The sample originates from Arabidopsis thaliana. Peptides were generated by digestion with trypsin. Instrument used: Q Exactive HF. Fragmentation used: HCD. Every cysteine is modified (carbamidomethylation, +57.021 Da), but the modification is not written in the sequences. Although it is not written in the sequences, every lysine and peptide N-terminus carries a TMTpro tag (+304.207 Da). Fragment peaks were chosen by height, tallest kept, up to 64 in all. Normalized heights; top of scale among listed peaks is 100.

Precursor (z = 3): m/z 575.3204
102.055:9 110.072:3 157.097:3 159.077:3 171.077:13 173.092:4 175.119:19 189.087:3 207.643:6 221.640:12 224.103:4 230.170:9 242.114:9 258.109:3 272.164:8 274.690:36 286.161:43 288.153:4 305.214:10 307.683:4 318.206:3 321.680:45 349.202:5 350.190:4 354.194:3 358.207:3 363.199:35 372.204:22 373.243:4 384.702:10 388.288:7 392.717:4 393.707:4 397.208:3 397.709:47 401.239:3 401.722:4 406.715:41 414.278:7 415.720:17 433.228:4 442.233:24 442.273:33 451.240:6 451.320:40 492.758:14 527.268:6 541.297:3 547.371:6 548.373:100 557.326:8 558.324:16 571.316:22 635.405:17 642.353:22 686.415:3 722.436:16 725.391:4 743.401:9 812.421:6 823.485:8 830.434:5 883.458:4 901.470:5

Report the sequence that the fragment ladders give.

The neutral mass calculated from the precursor m/z 575.3204 and charge 3+ is 1722.939 Da.

y-ion ladder, read starting at the C-terminus, from H2O plus a proton (19.018):
y1 451.320: +432.302 = K(+304.21)
y2 548.373: +97.053 = P
y3 635.405: +87.032 = S
y4 722.436: +87.031 = S
y5 823.485: +101.049 = T
Gap between the last y ion and the whole peptide (MH+): 900.46 = a gap (residues unknown)

From a start of one proton (1.007), the b ions read from the N-terminal end:
b1 442.273: +441.266 = H with the terminal +304.21
b2 571.316: +129.043 = E
b3 642.353: +71.037 = A
b4 743.401: +101.048 = T
b5 830.434: +87.033 = S
b6 901.470: +71.036 = A

The peptide comes out as HEATSATSSPK, calculated mass 1722.940 Da.

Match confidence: 99%
Fragment ions: 548.373 is y2, 321.680 is b3(2+), 286.161 is b2(2+), 406.715 is b5-H2O(2+), 451.320 is y1, 274.690 is y2(2+), 363.199 is b4-H2O(2+), 442.273 is b1, 442.233 is b6-H2O(2+), 642.353 is b3, 571.316 is b2, 372.204 is b4(2+), 415.720 is b5(2+), 635.405 is y3, 722.436 is y4, 492.758 is b7-H2O(2+), 171.077 is internal TS-H2O, 221.640 is b1(2+), 305.214 is cleaved tag, 102.055 is Imm-E, 743.401 is b4, 823.485 is y5, 414.278 is a1, 451.240 is b6(2+), 812.421 is b5-H2O, 830.434 is b5, 901.470 is b6, 725.391 is b4-H2O, 883.458 is b6-H2O, 173.092 is internal AT, 110.072 is Imm-H, 189.087 is internal TS, 159.077 is internal SA, 318.206 is y3(2+)